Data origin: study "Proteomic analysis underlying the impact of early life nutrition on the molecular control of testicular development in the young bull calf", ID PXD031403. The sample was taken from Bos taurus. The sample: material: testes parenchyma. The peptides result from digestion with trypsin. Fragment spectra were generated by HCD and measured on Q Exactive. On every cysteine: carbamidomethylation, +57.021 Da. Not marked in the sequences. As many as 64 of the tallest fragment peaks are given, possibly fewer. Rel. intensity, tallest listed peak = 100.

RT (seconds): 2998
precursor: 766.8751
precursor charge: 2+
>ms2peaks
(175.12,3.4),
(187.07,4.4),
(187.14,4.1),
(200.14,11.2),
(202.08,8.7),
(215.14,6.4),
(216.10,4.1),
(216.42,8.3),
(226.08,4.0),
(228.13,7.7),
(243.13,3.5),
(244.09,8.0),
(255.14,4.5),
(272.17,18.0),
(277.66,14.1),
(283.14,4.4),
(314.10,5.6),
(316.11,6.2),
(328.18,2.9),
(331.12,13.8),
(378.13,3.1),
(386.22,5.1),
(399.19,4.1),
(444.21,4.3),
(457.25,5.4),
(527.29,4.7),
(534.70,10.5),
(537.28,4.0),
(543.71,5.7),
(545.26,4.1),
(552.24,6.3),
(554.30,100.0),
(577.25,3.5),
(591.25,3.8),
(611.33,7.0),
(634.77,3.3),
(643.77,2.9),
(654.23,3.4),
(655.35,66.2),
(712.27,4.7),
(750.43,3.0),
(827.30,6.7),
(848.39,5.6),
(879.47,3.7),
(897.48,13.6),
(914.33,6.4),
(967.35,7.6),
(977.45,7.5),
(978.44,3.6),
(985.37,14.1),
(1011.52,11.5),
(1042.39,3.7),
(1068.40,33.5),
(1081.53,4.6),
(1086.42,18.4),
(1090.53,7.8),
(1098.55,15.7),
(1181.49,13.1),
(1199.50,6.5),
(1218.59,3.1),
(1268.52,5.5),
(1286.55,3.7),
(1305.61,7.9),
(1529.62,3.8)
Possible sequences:
  NLSQLESEEEQVK	90%
Mods: none
Elemental formula: C63H105N17O27
Calculated monoisotopic mass: 1531.7366 Da
Mass error: -0.6 ppm
Explained intensity: 8%
Protein match: Ubiquitin carboxyl-terminal hydrolase 40 (USP40, A0A3Q1LLS6)
Observed mass: 1531.736 Da
Order not fixed by the main ion series: N1-L2, S7-K13
Labelled peaks: 848.39 -> y7, 977.45 -> y8, 1090.53 -> y9, 1218.59 -> y10, 1305.61 -> y11, 228.13 -> b2, 200.14 -> a2
Another precursor seems to contribute: DAEVHCDSATISNELTPANPR, 3+, precursor 766.35. Ions: 175.12 -> y1, 187.07 -> b2, 272.17 -> y2, 316.11 -> b3, 386.22 -> y3, 457.25 -> y4, 552.24 -> b5, 554.30 -> y5, 655.35 -> y6, 827.30 -> b7, 897.48 -> y8, 914.33 -> b8, 985.37 -> b9, 1011.52 -> y9, 1086.42 -> b10, 1098.55 -> y10, 1199.50 -> b11, 1529.62 -> b14